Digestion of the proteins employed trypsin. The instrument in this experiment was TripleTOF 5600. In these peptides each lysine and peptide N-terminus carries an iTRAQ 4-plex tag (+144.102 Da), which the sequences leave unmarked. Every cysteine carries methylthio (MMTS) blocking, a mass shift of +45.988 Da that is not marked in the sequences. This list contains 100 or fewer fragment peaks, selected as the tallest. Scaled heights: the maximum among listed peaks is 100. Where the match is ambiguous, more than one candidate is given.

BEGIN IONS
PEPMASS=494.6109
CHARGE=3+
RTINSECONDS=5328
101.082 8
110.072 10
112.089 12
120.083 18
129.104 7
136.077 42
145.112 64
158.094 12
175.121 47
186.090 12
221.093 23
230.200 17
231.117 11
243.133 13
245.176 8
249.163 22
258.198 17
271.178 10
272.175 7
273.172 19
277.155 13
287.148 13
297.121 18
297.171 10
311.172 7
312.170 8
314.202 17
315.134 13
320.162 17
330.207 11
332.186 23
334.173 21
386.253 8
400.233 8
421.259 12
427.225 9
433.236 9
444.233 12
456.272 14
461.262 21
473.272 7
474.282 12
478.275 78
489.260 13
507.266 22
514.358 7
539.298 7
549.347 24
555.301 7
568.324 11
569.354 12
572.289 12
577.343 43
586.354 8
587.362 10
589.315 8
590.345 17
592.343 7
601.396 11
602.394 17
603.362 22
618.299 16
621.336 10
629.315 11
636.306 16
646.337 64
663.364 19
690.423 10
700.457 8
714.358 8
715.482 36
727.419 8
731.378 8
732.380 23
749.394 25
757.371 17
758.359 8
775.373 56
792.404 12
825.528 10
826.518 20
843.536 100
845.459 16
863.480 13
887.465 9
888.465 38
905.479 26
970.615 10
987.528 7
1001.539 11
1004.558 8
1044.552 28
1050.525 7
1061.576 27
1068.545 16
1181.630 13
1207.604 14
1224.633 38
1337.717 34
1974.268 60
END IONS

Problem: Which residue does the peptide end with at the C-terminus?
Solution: Arginine, R.

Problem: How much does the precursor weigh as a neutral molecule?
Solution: That works out to 1480.811 Da: (m/z − 1.00728) × 3.

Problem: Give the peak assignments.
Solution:
m/z 175.12: y1 +R
m/z 663.36: y5
m/z 332.19: y5²⁺
m/z 792.40: y6 +E
m/z 905.48: y7 +L
m/z 1061.58: y9 +GV
m/z 1224.63: y10 +Y
m/z 258.20: b1 +I
m/z 421.26: b2 +Y
m/z 478.28: b3 +G
m/z 577.34: b4 +V
m/z 690.42: b5 +L
m/z 1004.56: b8 +EGQ
m/z 158.09: y1-NH3
m/z 461.26: y3-NH3
m/z 589.32: y4-NH3
m/z 646.34: y5-NH3
m/z 775.37: y6-NH3
m/z 887.47: y7-H2O
m/z 888.47: y7-NH3
m/z 1044.55: y9-NH3
m/z 1207.60: y10-NH3
m/z 987.53: b8-NH3
m/z 230.20: a1
m/z 549.35: a4
m/z 120.08: imm(F)
m/z 136.08: imm(Y)

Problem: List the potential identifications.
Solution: IYGVLEGQFRR (confidence 0.99)

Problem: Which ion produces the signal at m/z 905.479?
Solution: For m/z 905.479, the assignment is y7: the last 7 residues (LEGQFRR), charge 1+.

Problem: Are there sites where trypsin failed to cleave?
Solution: No cut occurred after R10, so the count is 1.

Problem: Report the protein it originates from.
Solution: Small ribosomal subunit protein uS4 (rpsD, B5EM98), residues 66 to 76.

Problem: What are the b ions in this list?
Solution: b1, b2, b3, b4, b5 and b8.